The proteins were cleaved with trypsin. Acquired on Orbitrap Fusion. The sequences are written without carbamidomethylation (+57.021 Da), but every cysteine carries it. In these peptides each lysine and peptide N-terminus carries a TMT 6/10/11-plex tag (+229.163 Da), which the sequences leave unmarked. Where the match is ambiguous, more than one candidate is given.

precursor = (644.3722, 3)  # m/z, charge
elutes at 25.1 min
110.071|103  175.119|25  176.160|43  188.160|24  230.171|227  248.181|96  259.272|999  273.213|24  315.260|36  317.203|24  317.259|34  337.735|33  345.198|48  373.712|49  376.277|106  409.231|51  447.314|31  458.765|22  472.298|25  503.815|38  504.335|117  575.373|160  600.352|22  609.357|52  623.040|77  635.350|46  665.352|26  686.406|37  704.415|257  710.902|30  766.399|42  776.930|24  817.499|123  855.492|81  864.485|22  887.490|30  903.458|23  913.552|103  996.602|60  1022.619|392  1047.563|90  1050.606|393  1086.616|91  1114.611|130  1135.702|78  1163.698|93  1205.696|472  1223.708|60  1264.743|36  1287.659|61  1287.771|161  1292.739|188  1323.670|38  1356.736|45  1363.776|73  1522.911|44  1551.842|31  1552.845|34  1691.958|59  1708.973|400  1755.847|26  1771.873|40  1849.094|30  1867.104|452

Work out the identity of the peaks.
{"y1": 376.277, "y2": 447.314, "y3": 504.335, "y4": 575.373, "y5": 704.415, "y6": 817.499, "b1": 345.198, "b6": 1114.611, "b8": 1356.736, "y5-H2O": 686.406, "y11-CH4SO": 1522.911, "b5-CH4SO": 913.552, "b6-CH4SO": 1050.606, "b7-CH4SO": 1163.698, "b8-CH4SO": 1292.739, "b9-CH4SO": 1363.776, "a1": 317.203, "a6": 1086.616, "parent-CH4SO+++": 623.040, "imm. H": 110.071, "cleaved tag": 230.171}

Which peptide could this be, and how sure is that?
1. DKAM(ox)GHIEAGAK | 0.99

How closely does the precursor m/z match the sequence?
Referenced to the computed m/z of 644.3711, the error is +1.7 ppm.

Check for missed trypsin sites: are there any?
1, on the C-terminal side of K2.

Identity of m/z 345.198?
What appears at m/z 345.198 is b1, namely the first residue (D), charge 1+.